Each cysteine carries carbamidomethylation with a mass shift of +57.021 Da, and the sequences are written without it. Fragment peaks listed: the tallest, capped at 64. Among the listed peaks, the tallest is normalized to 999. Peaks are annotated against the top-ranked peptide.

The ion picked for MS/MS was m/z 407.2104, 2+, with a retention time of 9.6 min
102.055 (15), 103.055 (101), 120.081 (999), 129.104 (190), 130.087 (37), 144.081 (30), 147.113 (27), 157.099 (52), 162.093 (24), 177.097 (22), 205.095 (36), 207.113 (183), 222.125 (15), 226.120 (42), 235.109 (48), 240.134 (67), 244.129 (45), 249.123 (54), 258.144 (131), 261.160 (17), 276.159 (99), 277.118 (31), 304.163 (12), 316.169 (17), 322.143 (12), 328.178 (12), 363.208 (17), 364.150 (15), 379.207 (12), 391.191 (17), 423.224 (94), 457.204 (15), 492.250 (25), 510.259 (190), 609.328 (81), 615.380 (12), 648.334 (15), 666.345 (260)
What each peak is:
- 147.113: y1 +K
- 276.159: y2 +E
- 423.224: y3 +F
- 510.259: y4 +S
- 609.328: y5 +V
- 666.345: y6 +G
- 205.095: b2 +FG
- 304.163: b3 +V
- 391.191: b4 +S
- 129.104: y1-H2O
- 130.087: y1-NH3
- 258.144: y2-H2O
- 492.250: y4-H2O
- 648.334: y6-H2O
- 157.099: int(GV)
- 207.113: int(SF-CO)
- 226.120: int(GVS-H2O)
- 235.109: int(SF)
- 244.129: int(GVS)
- 249.123: int(FE-CO)
- 277.118: int(FE)
- 364.150: int(SFE)
- 102.055: imm. E
- 120.081: imm. F
Candidate: FGVSFEK
Confidence in the match: 99%
Other contenders: none
Mods: none | Molecular formula: C39H56N8O11 | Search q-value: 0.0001 | Observed mass: 812.406 Da

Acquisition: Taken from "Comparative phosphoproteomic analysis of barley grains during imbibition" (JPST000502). The protease used was trypsin. Source instrument: TripleTOF 5600.